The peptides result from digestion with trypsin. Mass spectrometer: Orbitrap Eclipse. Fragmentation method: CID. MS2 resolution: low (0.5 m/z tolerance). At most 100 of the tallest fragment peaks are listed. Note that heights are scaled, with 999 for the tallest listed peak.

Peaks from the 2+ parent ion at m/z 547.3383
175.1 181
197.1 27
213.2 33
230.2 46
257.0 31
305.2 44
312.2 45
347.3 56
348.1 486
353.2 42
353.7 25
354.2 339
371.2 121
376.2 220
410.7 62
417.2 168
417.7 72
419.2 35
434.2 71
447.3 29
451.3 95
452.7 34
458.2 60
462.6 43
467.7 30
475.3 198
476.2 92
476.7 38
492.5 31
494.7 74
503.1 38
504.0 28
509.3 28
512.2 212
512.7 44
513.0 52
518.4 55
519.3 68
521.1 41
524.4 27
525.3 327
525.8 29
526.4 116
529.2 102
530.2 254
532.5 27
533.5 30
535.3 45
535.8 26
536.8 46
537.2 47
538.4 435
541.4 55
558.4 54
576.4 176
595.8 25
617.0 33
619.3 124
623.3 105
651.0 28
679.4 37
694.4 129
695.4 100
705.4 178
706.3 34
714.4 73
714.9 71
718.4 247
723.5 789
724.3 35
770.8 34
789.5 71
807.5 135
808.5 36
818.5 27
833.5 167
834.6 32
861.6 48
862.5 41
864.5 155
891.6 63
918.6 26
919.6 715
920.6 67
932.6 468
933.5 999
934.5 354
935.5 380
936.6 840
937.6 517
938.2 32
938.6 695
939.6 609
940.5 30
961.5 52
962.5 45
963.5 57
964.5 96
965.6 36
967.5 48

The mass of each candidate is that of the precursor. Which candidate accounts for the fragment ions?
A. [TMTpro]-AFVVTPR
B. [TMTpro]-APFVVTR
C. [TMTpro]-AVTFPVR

[TMTpro]-AVTFPVR, listed as C. Series b and y, matched ions: 4 for A, 5 for B and 10 for C.

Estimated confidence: very likely
Peak labels: 175.1 y1, 354.2 y3-NH3, 371.2 y3, 376.2 b1, 447.3 a2, 475.3 b2, 518.4 y4, 538.4 parent-H2O^2, 558.4 b3-H2O, 576.4 b3, 619.3 y5, 705.4 b4-H2O, 706.3 b4-H2O iso1, 718.4 y6, 723.5 b4, 724.3 b4 iso1, 891.6 a6, 919.6 b6, 920.6 b6 iso1